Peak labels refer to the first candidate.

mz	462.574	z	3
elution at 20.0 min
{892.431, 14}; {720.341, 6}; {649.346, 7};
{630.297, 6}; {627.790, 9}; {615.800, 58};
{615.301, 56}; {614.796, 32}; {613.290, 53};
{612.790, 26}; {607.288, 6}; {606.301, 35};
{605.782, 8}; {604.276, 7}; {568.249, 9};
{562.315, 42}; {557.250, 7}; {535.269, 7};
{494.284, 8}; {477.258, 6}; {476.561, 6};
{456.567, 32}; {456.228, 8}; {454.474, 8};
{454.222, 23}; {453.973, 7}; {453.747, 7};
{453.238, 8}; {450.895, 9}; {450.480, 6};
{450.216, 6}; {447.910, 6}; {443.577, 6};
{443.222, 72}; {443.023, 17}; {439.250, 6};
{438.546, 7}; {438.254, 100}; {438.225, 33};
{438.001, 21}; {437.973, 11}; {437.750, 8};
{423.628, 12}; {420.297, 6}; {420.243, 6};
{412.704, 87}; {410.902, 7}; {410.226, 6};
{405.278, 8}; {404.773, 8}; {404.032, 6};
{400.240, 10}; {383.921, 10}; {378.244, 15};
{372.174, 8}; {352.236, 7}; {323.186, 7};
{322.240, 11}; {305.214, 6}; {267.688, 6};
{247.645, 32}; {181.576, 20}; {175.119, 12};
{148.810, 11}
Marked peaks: 175.119 = y1 | 494.284 = y3 | 247.645 = y3++ | 412.704 = y6++ | 562.315 = b2 | 649.346 = b3 | 892.431 = b5 | 606.301 = b7++ | 477.258 = y3-NH3 | 720.341 = y5-NH3 | 405.278 = a1 | 456.567 = parent-H2O+++ | 305.214 = cleaved tag
Likeliest peptide: (tmtpro)-QESNEYRR [0.80]
Observed mass: 1384.700 Da

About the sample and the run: organism=Mus musculus. Sample conditions: material: bone marrow-derived macrophages. The peptides come from proteins digested with trypsin. Instrument: Orbitrap Eclipse; fragmentation: CID.